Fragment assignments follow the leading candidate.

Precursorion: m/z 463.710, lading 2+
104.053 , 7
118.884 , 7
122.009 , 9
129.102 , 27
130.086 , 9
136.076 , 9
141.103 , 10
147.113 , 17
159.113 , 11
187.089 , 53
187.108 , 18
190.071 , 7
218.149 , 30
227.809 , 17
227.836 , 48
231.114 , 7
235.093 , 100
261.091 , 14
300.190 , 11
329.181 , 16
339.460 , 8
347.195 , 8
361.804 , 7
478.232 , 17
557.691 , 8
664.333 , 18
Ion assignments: 147.113 y1 +K | 218.149 y2 +A | 347.195 y3 +E | 478.232 y4 +M | 664.333 y6 +SV | 129.102 y1-H2O | 130.086 y1-NH3 | 329.181 y3-H2O | 122.009 a1 | 235.093 a2 | 159.113 int SV-CO | 187.108 int SV | 231.114 int VM | 261.091 int ME | 300.190 int LSV | 104.053 Imm-M
Plausible peptides:
* C(mmts)LSVMEAK (confident, 99%)
PTMs: methylthio (MMTS) blocking on C1; Theoretical neutral mass: 925.4071 Da; Matched intensity: 65%; Bonds covered: 5 of 7; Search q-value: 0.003; Protein match: Alanine--tRNA ligase, cytoplasmic (AARS1, P49588); Position in protein: 773-780; Protein's organism: Homo sapiens; Order not fixed by the main ion series: C1-L2, S3-V4

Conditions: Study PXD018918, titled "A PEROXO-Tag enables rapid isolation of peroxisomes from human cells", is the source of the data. Sample: Homo sapiens. Recorded for this sample: strain: HEK293T; material: whole-cell lysate; extract: none (whole-cell digest); pool: Control-PEROXO and HA-PEROXO cells combined, high pH fractionated. Enzyme used for proteolysis: trypsin. Instrument used: Q Exactive HF-X.